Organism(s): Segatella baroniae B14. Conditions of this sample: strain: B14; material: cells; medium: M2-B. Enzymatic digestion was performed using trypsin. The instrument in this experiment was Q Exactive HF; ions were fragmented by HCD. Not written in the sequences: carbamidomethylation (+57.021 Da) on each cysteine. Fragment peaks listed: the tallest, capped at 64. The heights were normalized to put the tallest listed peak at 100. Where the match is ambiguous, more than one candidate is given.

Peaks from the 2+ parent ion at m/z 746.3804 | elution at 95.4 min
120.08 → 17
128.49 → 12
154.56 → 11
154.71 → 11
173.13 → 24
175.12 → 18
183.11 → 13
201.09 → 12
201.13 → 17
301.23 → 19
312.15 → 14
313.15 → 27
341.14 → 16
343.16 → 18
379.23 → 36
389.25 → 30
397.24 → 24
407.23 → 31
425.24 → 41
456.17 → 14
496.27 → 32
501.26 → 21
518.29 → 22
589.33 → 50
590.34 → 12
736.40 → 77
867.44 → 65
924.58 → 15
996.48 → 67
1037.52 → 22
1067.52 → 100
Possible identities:
  (pyro)-QISIAEMFAETIR: near certain
Modifications: cyclisation to pyroglutamate on the N-terminus
From protein: Ribose-phosphate pyrophosphokinase (prsA, D8DWT2)
Location: 287-299
Protein's organism: Segatella baroniae
Observed mass: 1490.746 Da
Stretches of unproven order: Q1-S3, T11-I12
Annotation: Imm-F = 120.08, int IS-CO = 173.13, y1 = 175.12, int IS-H2O = 183.11, int AE = 201.09, int IS = 201.13, b3 = 312.15, y3 = 389.25, a4 = 397.24, b4-H2O = 407.23, b4 = 425.24, b5 = 496.27, y4-NH3 = 501.26, y4 = 518.29, y5 = 589.33, y6 = 736.40, y7 = 867.44, y8 = 996.48, y9 = 1067.52